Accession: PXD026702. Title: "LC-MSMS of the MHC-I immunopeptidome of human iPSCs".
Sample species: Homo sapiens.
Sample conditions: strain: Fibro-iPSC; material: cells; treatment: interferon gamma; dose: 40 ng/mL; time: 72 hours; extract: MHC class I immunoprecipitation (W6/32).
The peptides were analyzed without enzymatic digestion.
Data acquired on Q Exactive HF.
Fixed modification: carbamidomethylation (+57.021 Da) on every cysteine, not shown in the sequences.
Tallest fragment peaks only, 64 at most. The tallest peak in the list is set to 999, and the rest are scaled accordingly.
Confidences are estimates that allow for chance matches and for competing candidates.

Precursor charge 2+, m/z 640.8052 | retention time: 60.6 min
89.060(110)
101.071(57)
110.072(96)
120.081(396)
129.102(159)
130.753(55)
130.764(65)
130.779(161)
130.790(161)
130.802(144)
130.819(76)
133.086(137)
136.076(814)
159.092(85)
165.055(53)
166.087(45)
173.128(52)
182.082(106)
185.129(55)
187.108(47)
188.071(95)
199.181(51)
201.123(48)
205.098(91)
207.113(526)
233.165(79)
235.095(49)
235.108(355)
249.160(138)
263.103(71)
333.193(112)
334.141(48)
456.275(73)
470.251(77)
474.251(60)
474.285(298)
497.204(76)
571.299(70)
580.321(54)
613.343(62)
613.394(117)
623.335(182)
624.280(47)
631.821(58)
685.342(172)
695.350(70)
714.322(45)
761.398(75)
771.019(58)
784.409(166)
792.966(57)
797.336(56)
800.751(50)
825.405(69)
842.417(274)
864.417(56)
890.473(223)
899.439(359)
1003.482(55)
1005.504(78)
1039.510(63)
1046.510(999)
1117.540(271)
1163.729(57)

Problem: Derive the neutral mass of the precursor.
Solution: 1279.596 Da, obtained as 2 × (m/z − 1.00728).

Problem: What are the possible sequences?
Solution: YAFDVNTHKW
Confidence: 99%

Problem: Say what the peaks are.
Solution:
- 110.072: imm H
- 120.081: imm F
- 136.076: imm Y
- 159.092: imm W
- 205.098: y1
- 207.113: a2
- 235.108: b2
- 263.103: internal-FD
- 333.193: y2
- 334.141: internal-AFD
- 470.251: y3
- 497.204: b4
- 571.299: y4
- 685.342: y5
- 784.409: y6
- 899.439: y7
- 1046.510: y8
- 1117.540: y9

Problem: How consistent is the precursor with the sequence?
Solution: Calc. m/z 640.8066, error -2.1 ppm.

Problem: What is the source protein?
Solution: Kelch domain-containing protein 3 (KLHDC3, Q9BQ90), residues 106 to 115.

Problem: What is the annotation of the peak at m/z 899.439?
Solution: The identity of the m/z 899.439 peak is y7: the last 7 residues (DVNTHKW), charge 1+.

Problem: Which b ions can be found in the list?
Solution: b2 and b4.